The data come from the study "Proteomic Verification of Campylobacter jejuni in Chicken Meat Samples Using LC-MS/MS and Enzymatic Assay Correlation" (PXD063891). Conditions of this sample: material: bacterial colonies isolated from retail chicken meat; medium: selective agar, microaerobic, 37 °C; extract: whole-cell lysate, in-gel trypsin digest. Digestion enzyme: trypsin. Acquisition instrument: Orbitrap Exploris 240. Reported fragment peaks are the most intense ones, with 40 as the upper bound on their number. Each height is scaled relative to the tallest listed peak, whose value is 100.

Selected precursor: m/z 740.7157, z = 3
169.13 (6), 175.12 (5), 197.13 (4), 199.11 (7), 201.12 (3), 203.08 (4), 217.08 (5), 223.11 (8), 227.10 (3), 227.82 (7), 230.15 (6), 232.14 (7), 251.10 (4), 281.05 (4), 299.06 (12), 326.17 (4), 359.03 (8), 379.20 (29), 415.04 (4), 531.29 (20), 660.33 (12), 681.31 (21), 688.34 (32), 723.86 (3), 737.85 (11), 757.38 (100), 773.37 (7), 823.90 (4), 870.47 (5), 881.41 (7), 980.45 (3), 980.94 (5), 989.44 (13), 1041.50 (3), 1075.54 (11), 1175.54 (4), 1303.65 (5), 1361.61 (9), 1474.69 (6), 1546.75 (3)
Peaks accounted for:
* 688.34 = y6+
* 1075.54 = b9+
* 217.08 = b2+
* 175.12 = y1+
* 1303.65 = b11+
Proposed peptide: TDFDRLVLDVETKPSMTPR
Match confidence: 90%
Monoisotopic mass: 2219.1256 Da; Explained intensity: 14%; Order not shown by the fragments: T1-D2, F3-D9, V10-E11, T12-K13, P14-P18